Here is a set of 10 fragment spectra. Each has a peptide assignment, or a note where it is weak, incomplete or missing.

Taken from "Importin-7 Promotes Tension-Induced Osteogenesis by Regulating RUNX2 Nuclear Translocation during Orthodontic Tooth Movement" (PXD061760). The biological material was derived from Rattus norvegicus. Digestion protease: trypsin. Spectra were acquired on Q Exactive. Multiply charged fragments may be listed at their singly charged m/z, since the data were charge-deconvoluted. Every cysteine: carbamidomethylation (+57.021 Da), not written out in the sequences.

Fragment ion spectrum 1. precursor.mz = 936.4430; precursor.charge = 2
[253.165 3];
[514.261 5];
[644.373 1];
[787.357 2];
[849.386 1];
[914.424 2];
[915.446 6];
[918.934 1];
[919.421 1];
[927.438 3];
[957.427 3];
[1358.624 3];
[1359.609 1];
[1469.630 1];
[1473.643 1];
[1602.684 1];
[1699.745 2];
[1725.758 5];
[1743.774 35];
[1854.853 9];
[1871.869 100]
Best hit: none found

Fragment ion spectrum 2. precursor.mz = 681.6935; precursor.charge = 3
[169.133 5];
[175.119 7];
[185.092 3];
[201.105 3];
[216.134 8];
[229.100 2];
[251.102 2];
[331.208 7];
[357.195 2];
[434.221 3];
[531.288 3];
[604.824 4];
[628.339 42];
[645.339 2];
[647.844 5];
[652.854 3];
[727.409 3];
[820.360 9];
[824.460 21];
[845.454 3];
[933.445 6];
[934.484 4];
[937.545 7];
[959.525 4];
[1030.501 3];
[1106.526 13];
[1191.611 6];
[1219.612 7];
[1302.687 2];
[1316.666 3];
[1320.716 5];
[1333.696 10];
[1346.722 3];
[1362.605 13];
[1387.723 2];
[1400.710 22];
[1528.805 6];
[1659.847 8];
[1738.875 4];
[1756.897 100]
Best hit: ASKPMKPAASDLPVPAEGVR + a sodium ion in place of a proton (+21.982 Da) (site open) (90%)
Protein match: Non-muscle caldesmon (Cald1, Q62736)
Residues: 429-448
Protein's organism: Rattus norvegicus
Identified fragments:
[169.133 5] (?);
[175.119 7] (y1);
[185.092 3] (?);
[201.105 3] (internal-PM-CO);
[216.134 8] (internal-SK);
[229.100 2] (internal-PM);
[251.102 2] (?);
[331.208 7] (y3);
[357.195 2] (internal-KPM);
[434.221 3] (?);
[531.288 3] (y5);
[604.824 4] (?);
[628.339 42] (y6);
[645.339 2] (?);
[647.844 5] (?);
[652.854 3] (?);
[727.409 3] (y7);
[820.360 9] (?);
[824.460 21] (y8);
[845.454 3] (?);
[933.445 6] (?);
[934.484 4] (y18-NH3²⁺);
[937.545 7] (y9);
[959.525 4] (?);
[1030.501 3] (?);
[1106.526 13] (b11);
[1191.611 6] (a12);
[1219.612 7] (b12);
[1302.687 2] (?);
[1316.666 3] (b13);
[1320.716 5] (?);
[1333.696 10] (?);
[1346.722 3] (?);
[1362.605 13] (?);
[1387.723 2] (?);
[1400.710 22] (y14);
[1528.805 6] (y15);
[1659.847 8] (y16);
[1738.875 4] (y17-H2O);
[1756.897 100] (y17)

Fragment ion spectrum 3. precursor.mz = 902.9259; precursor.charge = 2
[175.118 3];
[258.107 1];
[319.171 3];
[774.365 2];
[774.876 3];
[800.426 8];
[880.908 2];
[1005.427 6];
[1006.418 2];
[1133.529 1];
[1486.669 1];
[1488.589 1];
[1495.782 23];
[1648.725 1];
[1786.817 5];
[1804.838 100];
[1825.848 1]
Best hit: GAEAANVTGPDGVPVEGSR and a sodium ion in place of a proton (+21.982 Da), position not fixed by the fragments (40%) or other (60%)
Identified fragments:
[175.118 3] (y1);
[258.107 1] (b3);
[319.171 3] (y3);
[774.365 2] (y16²⁺);
[774.876 3] (?);
[800.426 8] (y8);
[880.908 2] (?);
[1005.427 6] (b11);
[1006.418 2] (?);
[1133.529 1] (?);
[1486.669 1] (b16);
[1488.589 1] (?);
[1495.782 23] (?);
[1648.725 1] (?);
[1786.817 5] (?);
[1804.838 100] (p);
[1825.848 1] (?)

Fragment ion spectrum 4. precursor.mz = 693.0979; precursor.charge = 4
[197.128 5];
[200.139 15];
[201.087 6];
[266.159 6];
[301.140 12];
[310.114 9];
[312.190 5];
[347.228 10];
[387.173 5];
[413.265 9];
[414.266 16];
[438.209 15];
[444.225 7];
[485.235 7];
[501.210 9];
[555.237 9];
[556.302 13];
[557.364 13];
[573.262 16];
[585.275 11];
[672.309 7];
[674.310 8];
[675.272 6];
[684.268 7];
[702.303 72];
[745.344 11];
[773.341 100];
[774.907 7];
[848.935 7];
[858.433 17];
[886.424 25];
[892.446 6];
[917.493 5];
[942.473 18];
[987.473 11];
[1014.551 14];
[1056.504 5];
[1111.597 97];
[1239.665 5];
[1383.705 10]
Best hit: RSEAEEAITSFN(deam)GHKPPGSSEPITVK (85%) or other (15%)
Mods: deamidation on N12
Mass error: +0.3 ppm
Protein match: ELAV-like protein 1 (Elavl1, B5DF91)
Residues: 157-182
Protein's organism: Rattus norvegicus
Identified fragments:
[197.128 5] (?);
[200.139 15] (?);
[201.087 6] (internal-EA);
[266.159 6] (internal-HK);
[301.140 12] (?);
[310.114 9] (internal-N(deam)GH);
[312.190 5] (internal-PIT);
[347.228 10] (y3);
[387.173 5] (b7²⁺);
[413.265 9] (?);
[414.266 16] (?);
[438.209 15] (internal-N(deam)GHK);
[444.225 7] (?);
[485.235 7] (b9-H2O²⁺);
[501.210 9] (?);
[555.237 9] (internal-PPGSSE);
[556.302 13] (y11²⁺);
[557.364 13] (y5);
[573.262 16] (b5);
[585.275 11] (?);
[672.309 7] (?);
[674.310 8] (a6);
[675.272 6] (?);
[684.268 7] (?);
[702.303 72] (b6);
[745.344 11] (a7);
[773.341 100] (b7);
[774.907 7] (y15²⁺);
[848.935 7] (?);
[858.433 17] (a8);
[886.424 25] (b8);
[892.446 6] (?);
[917.493 5] (y9);
[942.473 18] (y18²⁺);
[987.473 11] (b9);
[1014.551 14] (y10);
[1056.504 5] (?);
[1111.597 97] (y11);
[1239.665 5] (?);
[1383.705 10] (?)

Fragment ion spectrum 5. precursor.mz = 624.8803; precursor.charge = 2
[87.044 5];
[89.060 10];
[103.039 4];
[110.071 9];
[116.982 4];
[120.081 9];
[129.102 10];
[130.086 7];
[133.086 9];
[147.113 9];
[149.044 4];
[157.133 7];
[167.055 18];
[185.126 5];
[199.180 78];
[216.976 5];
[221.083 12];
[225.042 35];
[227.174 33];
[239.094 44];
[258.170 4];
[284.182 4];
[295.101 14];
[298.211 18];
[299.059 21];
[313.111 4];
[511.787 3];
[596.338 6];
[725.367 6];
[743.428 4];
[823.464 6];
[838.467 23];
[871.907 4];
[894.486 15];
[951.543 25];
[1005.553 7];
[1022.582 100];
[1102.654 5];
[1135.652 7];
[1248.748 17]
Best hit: LIALLEVLSQK with a sodium ion in place of a proton (+21.982 Da); the site is not settled (90%)
Identified fragments:
[87.044 5] (?);
[89.060 10] (?);
[103.039 4] (?);
[110.071 9] (?);
[116.982 4] (?);
[120.081 9] (?);
[129.102 10] (y1-H2O);
[130.086 7] (y1-NH3);
[133.086 9] (?);
[147.113 9] (y1);
[149.044 4] (?);
[157.133 7] (internal-IA-CO);
[167.055 18] (?);
[185.126 5] (internal-IA);
[199.180 78] (a2);
[216.976 5] (?);
[221.083 12] (?);
[225.042 35] (?);
[227.174 33] (b2);
[239.094 44] (?);
[258.170 4] (?);
[284.182 4] (?);
[295.101 14] (?);
[298.211 18] (b3);
[299.059 21] (?);
[313.111 4] (?);
[511.787 3] (y9²⁺);
[596.338 6] (?);
[725.367 6] (y6);
[743.428 4] (?);
[823.464 6] (?);
[838.467 23] (y7);
[871.907 4] (?);
[894.486 15] (?);
[951.543 25] (y8);
[1005.553 7] (y9-NH3);
[1022.582 100] (y9);
[1102.654 5] (b10);
[1135.652 7] (y10);
[1248.748 17] (p)

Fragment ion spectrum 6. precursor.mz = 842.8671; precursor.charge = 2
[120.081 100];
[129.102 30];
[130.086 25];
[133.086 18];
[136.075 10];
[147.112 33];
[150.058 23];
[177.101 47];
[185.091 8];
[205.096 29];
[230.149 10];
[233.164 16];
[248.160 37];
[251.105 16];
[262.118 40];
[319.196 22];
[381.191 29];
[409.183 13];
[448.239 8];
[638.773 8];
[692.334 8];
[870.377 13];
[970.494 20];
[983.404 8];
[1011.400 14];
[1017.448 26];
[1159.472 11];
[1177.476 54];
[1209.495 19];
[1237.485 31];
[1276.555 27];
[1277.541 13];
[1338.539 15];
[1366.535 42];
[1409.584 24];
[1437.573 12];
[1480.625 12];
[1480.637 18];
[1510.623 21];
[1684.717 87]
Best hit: none found

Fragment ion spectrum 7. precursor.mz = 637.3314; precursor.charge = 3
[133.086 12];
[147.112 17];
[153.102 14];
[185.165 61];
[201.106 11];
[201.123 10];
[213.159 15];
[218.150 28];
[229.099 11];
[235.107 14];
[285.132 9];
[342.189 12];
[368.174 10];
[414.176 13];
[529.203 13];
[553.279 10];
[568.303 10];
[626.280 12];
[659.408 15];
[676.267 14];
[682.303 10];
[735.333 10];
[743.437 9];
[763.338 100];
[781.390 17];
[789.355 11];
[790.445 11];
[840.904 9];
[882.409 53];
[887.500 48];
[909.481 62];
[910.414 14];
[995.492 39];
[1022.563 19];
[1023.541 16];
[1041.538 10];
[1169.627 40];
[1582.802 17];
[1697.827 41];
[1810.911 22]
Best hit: VLDFEHFLPMLQTVAK plus a sodium ion in place of a proton (+21.982 Da), site not determined (90%)
Identified fragments:
[133.086 12] (?);
[147.112 17] (y1);
[153.102 14] (?);
[185.165 61] (a2);
[201.106 11] (internal-PM-CO);
[201.123 10] (y2-NH3);
[213.159 15] (b2);
[218.150 28] (y2);
[229.099 11] (internal-PM);
[235.107 14] (?);
[285.132 9] (internal-HF);
[342.189 12] (?);
[368.174 10] (?);
[414.176 13] (?);
[529.203 13] (?);
[553.279 10] (?);
[568.303 10] (?);
[626.280 12] (b5);
[659.408 15] (y6);
[676.267 14] (?);
[682.303 10] (?);
[735.333 10] (?);
[743.437 9] (?);
[763.338 100] (b6);
[781.390 17] (?);
[789.355 11] (?);
[790.445 11] (y7);
[840.904 9] (y14-NH3²⁺);
[882.409 53] (a7);
[887.500 48] (y8);
[909.481 62] (?);
[910.414 14] (b7);
[995.492 39] (?);
[1022.563 19] (?);
[1023.541 16] (?);
[1041.538 10] (?);
[1169.627 40] (?);
[1582.802 17] (y13);
[1697.827 41] (y14);
[1810.911 22] (y15)

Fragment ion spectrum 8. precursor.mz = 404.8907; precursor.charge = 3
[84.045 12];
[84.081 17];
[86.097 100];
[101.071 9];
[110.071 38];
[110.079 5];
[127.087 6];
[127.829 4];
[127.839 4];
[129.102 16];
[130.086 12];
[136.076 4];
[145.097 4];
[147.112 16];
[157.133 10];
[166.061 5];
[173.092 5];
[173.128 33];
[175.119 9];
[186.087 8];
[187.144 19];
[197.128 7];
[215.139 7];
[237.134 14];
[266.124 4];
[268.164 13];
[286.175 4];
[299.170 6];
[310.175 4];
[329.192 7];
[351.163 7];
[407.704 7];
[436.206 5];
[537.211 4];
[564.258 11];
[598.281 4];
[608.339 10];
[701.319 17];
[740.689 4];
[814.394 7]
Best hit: IATLLHQSSDK (98%)
Mods: none
Mass error: -0.6 ppm
Protein match: Myosin-9 (Myh9, Q62812)
Residues: 596-606
Protein's organism: Rattus norvegicus
Identified fragments:
[84.045 12] (Imm-Q-NH3);
[84.081 17] (Imm-K-NH3);
[86.097 100] (Imm-L/I);
[101.071 9] (Imm-Q);
[110.071 38] (Imm-H);
[110.079 5] (?);
[127.087 6] (?);
[127.829 4] (?);
[127.839 4] (?);
[129.102 16] (y1-H2O);
[130.086 12] (y1-NH3);
[136.076 4] (?);
[145.097 4] (internal-AT-CO);
[147.112 16] (y1);
[157.133 10] (a2);
[166.061 5] (?);
[173.092 5] (internal-AT);
[173.128 33] (?);
[175.119 9] (?);
[186.087 8] (?);
[187.144 19] (internal-TL-CO);
[197.128 7] (internal-TL-H2O);
[215.139 7] (internal-TL);
[237.134 14] (?);
[266.124 4] (internal-HQ);
[268.164 13] (b3-H2O);
[286.175 4] (b3);
[299.170 6] (?);
[310.175 4] (?);
[329.192 7] (?);
[351.163 7] (y6²⁺);
[407.704 7] (y7²⁺);
[436.206 5] (y4);
[537.211 4] (?);
[564.258 11] (y5);
[598.281 4] (?);
[608.339 10] (?);
[701.319 17] (y6);
[740.689 4] (?);
[814.394 7] (y7)

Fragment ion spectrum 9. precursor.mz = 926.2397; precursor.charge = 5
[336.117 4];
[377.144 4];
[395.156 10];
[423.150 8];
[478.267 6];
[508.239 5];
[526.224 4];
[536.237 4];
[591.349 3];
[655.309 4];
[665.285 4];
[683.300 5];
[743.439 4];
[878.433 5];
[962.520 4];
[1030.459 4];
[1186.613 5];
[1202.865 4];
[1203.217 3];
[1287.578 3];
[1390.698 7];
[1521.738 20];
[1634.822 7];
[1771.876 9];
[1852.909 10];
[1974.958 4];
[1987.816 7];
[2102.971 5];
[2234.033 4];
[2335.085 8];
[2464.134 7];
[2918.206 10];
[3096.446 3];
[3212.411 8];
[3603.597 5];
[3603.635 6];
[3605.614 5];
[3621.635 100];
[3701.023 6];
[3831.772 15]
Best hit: FLSN(deam)GYIPIPGQQDKDNFQETMEAMHIMGFSHEEILSMLK (90%)
Mods: deamidation on N4
Mass error: +0.9 ppm
Identified fragments:
[336.117 4] (internal-N(deam)GY);
[377.144 4] (internal-DNF);
[395.156 10] (?);
[423.150 8] (internal-SN(deam)GY);
[478.267 6] (y4);
[508.239 5] (?);
[526.224 4] (internal-PGQQD);
[536.237 4] (?);
[591.349 3] (y5);
[655.309 4] (a6);
[665.285 4] (b6-H2O);
[683.300 5] (b6);
[743.439 4] (?);
[878.433 5] (?);
[962.520 4] (y8);
[1030.459 4] (?);
[1186.613 5] (y10);
[1202.865 4] (?);
[1203.217 3] (?);
[1287.578 3] (?);
[1390.698 7] (y12);
[1521.738 20] (y13);
[1634.822 7] (y14);
[1771.876 9] (y15);
[1852.909 10] (?);
[1974.958 4] (?);
[1987.816 7] (?);
[2102.971 5] (?);
[2234.033 4] (y19);
[2335.085 8] (y20);
[2464.134 7] (y21);
[2918.206 10] (?);
[3096.446 3] (?);
[3212.411 8] (?);
[3603.597 5] (?);
[3603.635 6] (y31-H2O);
[3605.614 5] (?);
[3621.635 100] (y31);
[3701.023 6] (?);
[3831.772 15] (y33)

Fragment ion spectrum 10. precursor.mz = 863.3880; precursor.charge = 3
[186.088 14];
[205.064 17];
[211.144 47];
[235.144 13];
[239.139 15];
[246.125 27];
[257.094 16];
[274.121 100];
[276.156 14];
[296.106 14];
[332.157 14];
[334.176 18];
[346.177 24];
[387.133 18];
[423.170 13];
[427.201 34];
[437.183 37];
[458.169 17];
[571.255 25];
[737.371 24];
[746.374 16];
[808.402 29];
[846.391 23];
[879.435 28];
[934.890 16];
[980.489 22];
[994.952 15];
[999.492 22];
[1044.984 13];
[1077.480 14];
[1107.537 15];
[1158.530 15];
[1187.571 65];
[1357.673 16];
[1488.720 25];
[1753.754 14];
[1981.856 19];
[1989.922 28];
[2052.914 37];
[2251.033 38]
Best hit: LCYVALDFEQEM(ox)ATAASSSSLEK + a sodium ion in place of a proton (+21.982 Da) (site open) (90%)
Identified fragments:
[186.088 14] (?);
[205.064 17] (?);
[211.144 47] (?);
[235.144 13] (?);
[239.139 15] (?);
[246.125 27] (a2);
[257.094 16] (?);
[274.121 100] (b2);
[276.156 14] (y2);
[296.106 14] (?);
[332.157 14] (?);
[334.176 18] (internal-YVA);
[346.177 24] (?);
[387.133 18] (?);
[423.170 13] (internal-CYV);
[427.201 34] (?);
[437.183 37] (b3);
[458.169 17] (?);
[571.255 25] (?);
[737.371 24] (y7);
[746.374 16] (?);
[808.402 29] (y8);
[846.391 23] (?);
[879.435 28] (y9);
[934.890 16] (y17²⁺);
[980.489 22] (y10);
[994.952 15] (?);
[999.492 22] (?);
[1044.984 13] (?);
[1077.480 14] (?);
[1107.537 15] (?);
[1158.530 15] (?);
[1187.571 65] (?);
[1357.673 16] (?);
[1488.720 25] (?);
[1753.754 14] (y16);
[1981.856 19] (y18);
[1989.922 28] (?);
[2052.914 37] (y19);
[2251.033 38] (y21-CH4SO)